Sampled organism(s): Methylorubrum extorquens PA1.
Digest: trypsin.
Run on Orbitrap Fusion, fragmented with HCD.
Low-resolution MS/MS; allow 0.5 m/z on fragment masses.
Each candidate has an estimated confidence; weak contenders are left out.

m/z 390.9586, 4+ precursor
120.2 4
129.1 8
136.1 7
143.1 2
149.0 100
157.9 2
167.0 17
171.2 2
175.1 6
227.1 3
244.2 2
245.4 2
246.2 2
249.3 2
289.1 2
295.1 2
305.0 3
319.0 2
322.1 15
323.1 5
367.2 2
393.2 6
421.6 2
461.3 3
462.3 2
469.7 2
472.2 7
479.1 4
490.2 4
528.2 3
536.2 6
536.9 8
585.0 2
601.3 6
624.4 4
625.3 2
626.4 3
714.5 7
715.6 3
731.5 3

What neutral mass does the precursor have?
Subtract 1.00728 from the m/z and multiply the result by 4: 1559.805 Da.

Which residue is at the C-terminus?
Arginine, i.e. R.

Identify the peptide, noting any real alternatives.
SRLDELKNDPAFR
Probability: 99%

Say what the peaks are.
175.1 [y1] | 322.1 [y2] | 393.2 [y3] | 490.2 [y4] | 244.2 [b2] | 601.3 [b5] | 714.5 [b6] | 227.1 [b2-NH3] | 715.6 [b6+i]

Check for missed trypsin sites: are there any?
2 skipped, after R2 and K7.

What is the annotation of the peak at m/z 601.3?
The ion b5 accounts for m/z 601.3: the first 5 residues (SRLDE), charge 1+.

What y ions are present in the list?
y1, y2, y3 and y4.